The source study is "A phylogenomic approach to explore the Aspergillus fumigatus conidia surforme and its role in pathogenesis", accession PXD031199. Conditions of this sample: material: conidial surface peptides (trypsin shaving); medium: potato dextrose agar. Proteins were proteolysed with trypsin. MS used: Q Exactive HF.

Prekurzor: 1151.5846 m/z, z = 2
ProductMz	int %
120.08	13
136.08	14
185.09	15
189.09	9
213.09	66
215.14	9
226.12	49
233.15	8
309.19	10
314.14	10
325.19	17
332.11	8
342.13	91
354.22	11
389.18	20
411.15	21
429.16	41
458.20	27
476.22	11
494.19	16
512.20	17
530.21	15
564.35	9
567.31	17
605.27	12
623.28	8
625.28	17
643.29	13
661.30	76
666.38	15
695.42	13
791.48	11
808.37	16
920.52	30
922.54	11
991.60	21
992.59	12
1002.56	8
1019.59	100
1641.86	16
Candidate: KGPAPLNLEVPQYSFPDESTL (90%)
Modified residues: none | Chemical formula: C105H160N24O34 | Backbone bonds with an ion: 8 of 20
Peak identities:
- 233.15: y2+
- 661.30: y6+
- 808.37: y7+
- 354.22: b4+
- 564.35: b6+
- 791.48: b8+
- 920.52: b9+
- 1019.59: b10+
- 1641.86: b15+
- 215.14: y2-H2O+
- 643.29: y6-H2O+
- 1002.56: b10-NH3+
- 991.60: a10+
- 226.12: int. GPA
- 325.19: int. PLN
- 332.11: int. DES
- 342.13: int. PDE
- 389.18: int. PQY
- 429.16: int. PDES
- 476.22: int. PQYS
- 530.21: int. PDEST
- 567.31: int. PLNLE
- 623.28: int. PQYSF
- 666.38: int. PLNLEV
- 120.08: Imm-F
- 136.08: Imm-Y